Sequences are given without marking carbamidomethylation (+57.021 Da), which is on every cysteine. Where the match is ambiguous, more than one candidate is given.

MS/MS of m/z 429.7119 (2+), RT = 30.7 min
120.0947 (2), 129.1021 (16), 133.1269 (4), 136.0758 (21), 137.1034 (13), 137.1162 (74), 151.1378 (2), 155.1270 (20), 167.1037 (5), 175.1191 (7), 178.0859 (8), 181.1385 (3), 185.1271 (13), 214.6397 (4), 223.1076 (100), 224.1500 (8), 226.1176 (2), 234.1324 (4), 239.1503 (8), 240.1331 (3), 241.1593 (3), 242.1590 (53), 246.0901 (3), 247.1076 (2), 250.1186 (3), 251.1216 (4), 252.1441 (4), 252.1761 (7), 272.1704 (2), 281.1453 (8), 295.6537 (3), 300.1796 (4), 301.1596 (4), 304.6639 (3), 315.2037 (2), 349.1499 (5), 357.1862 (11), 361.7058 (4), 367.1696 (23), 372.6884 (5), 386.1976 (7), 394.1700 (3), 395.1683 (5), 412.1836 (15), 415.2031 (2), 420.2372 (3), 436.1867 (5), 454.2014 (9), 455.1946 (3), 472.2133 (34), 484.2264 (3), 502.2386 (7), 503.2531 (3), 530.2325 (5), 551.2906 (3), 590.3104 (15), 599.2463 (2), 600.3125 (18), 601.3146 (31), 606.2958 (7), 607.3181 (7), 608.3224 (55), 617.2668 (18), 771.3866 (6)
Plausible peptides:
#1 SYK(+8)DDSK(+8), very strong
Chemical formula: C23[13C]12H55N5[15N]4O15
Calculated monoisotopic mass: 857.4102 Da
Mass error: -1.1 ppm
Matched intensity: 65%
Cleavages seen: 6 of 6
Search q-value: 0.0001
Taxon: Homo sapiens
Measured neutral mass: 857.409 Da
Fragment matches: {"a2": 223.1076, "y1-H2O": 137.1162, "y5": 608.3224, "y2": 242.1590, "y4": 472.2133, "internal K(+8)DD": 367.1696, "immonium Y": 136.0758, "y1": 155.1270, "b5": 617.2668, "y5-H2O": 590.3104, "y3": 357.1862, "y4-H2O": 454.2014, "y2-H2O": 224.1500, "b4": 502.2386, "y6^2+": 386.1976, "y6": 771.3866, "internal YK(+8)DD": 530.2325, "internal K(+8)D": 252.1441, "internal YK(+8)": 300.1796, "b4-H2O": 484.2264, "y5^2+": 304.6639}

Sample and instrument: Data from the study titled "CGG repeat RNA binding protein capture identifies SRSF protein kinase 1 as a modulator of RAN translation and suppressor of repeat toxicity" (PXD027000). Sample: Homo sapiens. The study captures proteins bound to CGG repeat RNA inside cells to find regulators of repeat-associated non-AUG (RAN) translation in FXTAS. HEK293T cells were SILAC-labelled, with light cells expressing a PP7-tagged AUG-nLuc control RNA, medium cells a CGG100 repeat RNA and heavy cells a GGGGCC70 repeat RNA. Tagged RNAs were pulled down via FLAG-tagged PP7 coat protein under basal conditions or after thapsigargin-induced stress, in two independent experiments. Triplex SILAC HEK293T, PP7-tagged RNA baits captured with PCP-3xFLAG on M2 FLAG beads; on-bead DTT reduction and trypsin digestion; 50 cm PepMap C18 nano-LC, 180 min gradient; Orbitrap Fusion. Sample details: strain: HEK293T; material: cells; extract: FLAG pull-down of PP7-tagged RNA. The peptides come from proteins digested with trypsin. Fragmentation: HCD; instrument: Orbitrap Fusion.